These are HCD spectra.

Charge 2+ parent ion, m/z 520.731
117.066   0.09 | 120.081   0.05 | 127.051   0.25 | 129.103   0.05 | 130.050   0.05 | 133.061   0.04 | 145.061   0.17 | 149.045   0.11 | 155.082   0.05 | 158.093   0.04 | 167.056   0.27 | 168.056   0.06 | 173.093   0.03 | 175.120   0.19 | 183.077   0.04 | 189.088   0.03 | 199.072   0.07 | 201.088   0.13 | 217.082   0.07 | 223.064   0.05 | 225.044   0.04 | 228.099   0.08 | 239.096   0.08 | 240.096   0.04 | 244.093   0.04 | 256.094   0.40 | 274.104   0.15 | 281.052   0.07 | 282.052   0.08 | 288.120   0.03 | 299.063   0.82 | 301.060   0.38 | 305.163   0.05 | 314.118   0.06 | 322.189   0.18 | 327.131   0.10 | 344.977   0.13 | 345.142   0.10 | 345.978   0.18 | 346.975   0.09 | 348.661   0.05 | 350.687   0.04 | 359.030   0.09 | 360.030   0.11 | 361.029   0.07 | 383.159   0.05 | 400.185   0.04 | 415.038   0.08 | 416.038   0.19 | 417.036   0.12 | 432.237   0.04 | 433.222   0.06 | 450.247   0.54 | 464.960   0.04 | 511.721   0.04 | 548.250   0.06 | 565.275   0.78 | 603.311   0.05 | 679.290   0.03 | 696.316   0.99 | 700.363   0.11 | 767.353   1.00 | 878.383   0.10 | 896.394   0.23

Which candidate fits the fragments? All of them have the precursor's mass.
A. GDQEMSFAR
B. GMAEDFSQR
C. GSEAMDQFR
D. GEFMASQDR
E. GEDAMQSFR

Option: C; peptide: GSEAMDQFR.

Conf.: 0.99
Labelled peaks: 767.353 y6, 696.316 y5, 565.275 y4, 450.247 y3, 256.094 b3-H2O, 127.051 b2-H2O, 896.394 y7, 175.120 y1, 322.189 y2, 145.061 b2, 274.104 b3, 201.088 int. EA, 327.131 b4-H2O, 345.142 b4, 878.383 y7-H2O, 117.066 a2, 199.072 int. SE-H2O, 217.082 int. SE, 433.222 y3-NH3, 548.250 y4-NH3, 305.163 y2-NH3, 348.661 y5^2, 120.081 imm. F, 244.093 int. DQ, 511.721 parent-H2O^2, 158.093 y1-NH3, 432.237 y3-H2O, 183.077 int. EA-H2O, 189.088 int. SE-CO, 173.093 int. EA-CO, 288.120 int. SEA, 679.290 y5-NH3